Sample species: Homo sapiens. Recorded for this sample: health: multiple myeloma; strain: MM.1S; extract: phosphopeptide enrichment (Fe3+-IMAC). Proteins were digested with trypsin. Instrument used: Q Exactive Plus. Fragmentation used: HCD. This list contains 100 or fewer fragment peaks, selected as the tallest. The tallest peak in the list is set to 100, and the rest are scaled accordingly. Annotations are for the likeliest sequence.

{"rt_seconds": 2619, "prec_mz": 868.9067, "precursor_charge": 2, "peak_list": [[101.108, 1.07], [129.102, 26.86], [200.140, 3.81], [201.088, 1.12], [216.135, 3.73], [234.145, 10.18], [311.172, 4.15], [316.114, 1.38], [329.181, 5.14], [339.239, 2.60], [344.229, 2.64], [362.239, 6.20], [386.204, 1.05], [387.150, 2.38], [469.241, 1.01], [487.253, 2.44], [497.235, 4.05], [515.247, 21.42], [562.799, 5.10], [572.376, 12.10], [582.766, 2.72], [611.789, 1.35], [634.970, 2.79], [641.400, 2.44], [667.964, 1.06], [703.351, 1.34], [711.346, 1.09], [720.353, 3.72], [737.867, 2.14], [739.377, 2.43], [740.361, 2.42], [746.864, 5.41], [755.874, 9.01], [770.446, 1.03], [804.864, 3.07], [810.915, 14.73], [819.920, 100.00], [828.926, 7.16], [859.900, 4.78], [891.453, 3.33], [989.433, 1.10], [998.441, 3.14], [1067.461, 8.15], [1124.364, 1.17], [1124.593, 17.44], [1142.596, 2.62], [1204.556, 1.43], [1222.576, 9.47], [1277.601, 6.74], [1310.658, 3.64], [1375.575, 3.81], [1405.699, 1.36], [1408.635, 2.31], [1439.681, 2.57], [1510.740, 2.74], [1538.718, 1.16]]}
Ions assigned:
101.108	a1
129.102	y1-H2O
200.140	b2
201.088	internal-AE
216.135	y2-H2O
234.145	y2
311.172	b3-H2O
316.114	internal-EGE
329.181	b3
339.239	internal-PLK
344.229	y3-H2O
362.239	y3
386.204	b4
387.150	internal-QEE
487.253	a5
497.235	b5-H2O
515.247	b5
562.799	y10-H3PO4++
572.376	y5
582.766	b11-H3PO4++
611.789	y10++
641.400	y6-H3PO4
703.351	b13-H3PO4++
720.353	y13-H3PO4++
739.377	y6
740.361	b7
746.864	b14-H3PO4++
755.874	y14-H3PO4++
770.446	y7-H3PO4
804.864	y14++
819.920	p-H3PO4++
859.900	p-H2O++
998.441	b9
1067.461	b10-H3PO4
1124.593	y10-H3PO4
1204.556	y10-H2O
1222.576	y10
1277.601	b12-H3PO4
1310.658	y12-H3PO4
1375.575	b12
1405.699	b13-H3PO4
1408.635	y12
1510.740	y14-H3PO4
Plausible peptides:
#1 KAEGEPQEES(+79.97)PLKSK (high)
Mods: phosphorylation on S10 | Chemical formula: C70H118N19O30P | Precursor error: -2.4 ppm | Intensity explained: 88% | Cleavages seen: 10 of 14 | Protein: Bcl-2-associated transcription factor 1 (BCLAF1, Q9NYF8) | Observed mass: 1735.799 Da